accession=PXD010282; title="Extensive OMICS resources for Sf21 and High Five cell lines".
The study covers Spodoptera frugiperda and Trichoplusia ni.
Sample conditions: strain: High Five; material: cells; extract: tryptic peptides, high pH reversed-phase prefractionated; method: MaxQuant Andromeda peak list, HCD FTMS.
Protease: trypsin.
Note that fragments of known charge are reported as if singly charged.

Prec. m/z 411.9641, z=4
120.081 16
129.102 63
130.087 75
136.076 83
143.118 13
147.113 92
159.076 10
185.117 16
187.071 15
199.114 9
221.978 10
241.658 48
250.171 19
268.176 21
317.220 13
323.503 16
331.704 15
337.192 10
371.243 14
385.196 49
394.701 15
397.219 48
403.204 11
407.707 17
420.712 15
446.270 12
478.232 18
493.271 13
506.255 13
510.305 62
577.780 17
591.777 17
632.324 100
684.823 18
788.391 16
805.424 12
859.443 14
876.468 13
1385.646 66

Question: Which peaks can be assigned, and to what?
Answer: 147.11 -> y1 +K | 317.22 -> y3 +GL | 632.32 -> y6 +GEE | 385.20 -> y7++ +H | 420.71 -> y8++ +A | 478.23 -> y9++ +D | 506.26 -> y13+++ | 805.42 -> b6 | 876.47 -> b7 +A | 1385.65 -> b12 | 129.10 -> y1-H2O | 130.09 -> y1-NH3 | 268.18 -> b2-NH3 | 397.22 -> b3-NH3 | 199.11 -> b3-NH3++ | 510.31 -> b4-NH3 | 337.19 -> b5-NH3++ | 788.39 -> b6-NH3 | 394.70 -> b6-NH3++ | 859.44 -> b7-NH3 | 591.78 -> b10-NH3++ | 684.82 -> b12-NH3++ | 407.71 -> precursor-NH3++++ | 159.08 -> int. DA-CO | 187.07 -> int. DA | 136.08 -> imm Y

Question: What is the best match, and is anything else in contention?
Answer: KREIYDAHGEEGLK 0.99

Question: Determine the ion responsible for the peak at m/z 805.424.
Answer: m/z 805.424, ion b6, the first 6 residues (KREIYD), charge 1+.

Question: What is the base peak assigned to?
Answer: The ion at m/z 632.324 is y6, corresponding to the last 6 residues (GEEGLK), charge 1+.